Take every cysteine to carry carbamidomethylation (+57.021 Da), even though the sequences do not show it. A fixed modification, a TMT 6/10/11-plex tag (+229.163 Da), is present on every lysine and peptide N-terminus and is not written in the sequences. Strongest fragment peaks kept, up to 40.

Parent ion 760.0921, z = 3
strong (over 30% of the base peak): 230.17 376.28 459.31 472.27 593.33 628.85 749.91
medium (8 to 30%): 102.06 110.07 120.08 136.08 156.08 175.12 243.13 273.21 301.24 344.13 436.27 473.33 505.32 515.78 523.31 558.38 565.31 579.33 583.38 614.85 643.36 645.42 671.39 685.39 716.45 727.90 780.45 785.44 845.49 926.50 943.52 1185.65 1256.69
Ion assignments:
- y1, 376.28
- y2, 523.31
- y5, 780.45
- b6, 943.52
- b6 2+, 472.27
- b8, 1185.65
- b8 2+, 593.33
- b9, 1256.69
- b9 2+, 628.85
- b10 2+, 685.39
- b11 2+, 749.91
- b12 2+, 785.44
- y2-CH4SO, 459.31
- y3-CH4SO, 558.38
- y4-CH4SO, 645.42
- y5-CH4SO, 716.45
- y6-CH4SO, 845.49
- b3-NH3, 583.38
- b6-NH3, 926.50
- internal-IE, 243.13
- internal-PMD, 344.13
- Imm-E, 102.06
- intact tag, 230.17
Assignment: TIRPMDIEAIEASVM[Oxidation]K (very high)
Modifications: oxidation on M15; Formula: C93[13C]8H174N22[15N]2O30S2; Intensity explained: 77%; Cleavages seen: 8 of 15; From protein: Pyruvate dehydrogenase E1 component subunit beta, mitochondrial (Pdhb, Q9D051); Protein's organism: Mus musculus; Order not shown by the fragments: T1-D6, I7-E8, S13-V14

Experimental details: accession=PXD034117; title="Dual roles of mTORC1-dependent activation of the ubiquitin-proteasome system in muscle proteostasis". The sample derives from Mus musculus. Sample conditions: material: skeletal muscle. Peptides were generated by digestion with trypsin. Spectra from Q Exactive HF.